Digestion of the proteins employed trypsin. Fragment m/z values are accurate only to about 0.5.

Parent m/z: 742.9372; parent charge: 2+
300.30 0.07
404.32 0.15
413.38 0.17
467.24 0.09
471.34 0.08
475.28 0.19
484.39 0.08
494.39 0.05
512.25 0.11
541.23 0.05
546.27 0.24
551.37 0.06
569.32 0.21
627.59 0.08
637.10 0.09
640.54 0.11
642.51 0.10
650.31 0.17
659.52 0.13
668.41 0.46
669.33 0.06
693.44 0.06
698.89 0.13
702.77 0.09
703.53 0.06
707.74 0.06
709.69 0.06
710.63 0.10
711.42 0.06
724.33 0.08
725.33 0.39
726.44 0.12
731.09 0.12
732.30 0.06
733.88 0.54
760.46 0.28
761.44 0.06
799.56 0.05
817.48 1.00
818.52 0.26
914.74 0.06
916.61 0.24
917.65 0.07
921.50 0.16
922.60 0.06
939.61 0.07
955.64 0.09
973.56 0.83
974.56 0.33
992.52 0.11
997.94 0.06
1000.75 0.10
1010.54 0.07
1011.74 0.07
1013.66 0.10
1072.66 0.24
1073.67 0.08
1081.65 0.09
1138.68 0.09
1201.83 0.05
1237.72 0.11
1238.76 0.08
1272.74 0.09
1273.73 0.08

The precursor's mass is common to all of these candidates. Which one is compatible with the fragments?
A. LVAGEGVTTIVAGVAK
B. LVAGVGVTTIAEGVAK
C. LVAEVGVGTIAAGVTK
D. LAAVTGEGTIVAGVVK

LVAEVGVGTIAAGVTK, candidate C. Matched b and y ions stand at 3 for A, 4 for B, 22 for C and 2 for D.

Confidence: very high, 99%
Fragment ions:
y9	817.48
y11	973.56
precursor-H2O++	733.88
b7	668.41
b8	725.33
y11 M+1	974.56
y8	760.46
y9 M+1	818.52
y12	1072.66
y6	546.27
y10	916.61
b6	569.32
y5	475.28
b7-H2O	650.31
b4	413.38
b10-H2O	921.50
y4	404.32
y7	659.52
b8 M+1	726.44
b11-H2O	992.52
b5	512.25
b14	1237.72
y14++	637.10
y14	1272.74
b12	1081.65
b13	1138.68
y11-H2O	955.64
y12 M+1	1073.67
a5	484.39
b14 M+1	1238.76
y14 M+1	1273.73
b11	1010.54
y10 M+1	917.65
b10	939.61
b7 M+1	669.33
y8 M+1	761.44
b6-H2O	551.37
b10-H2O M+1	922.60
b5-H2O	494.39
y13	1201.83
y9-H2O	799.56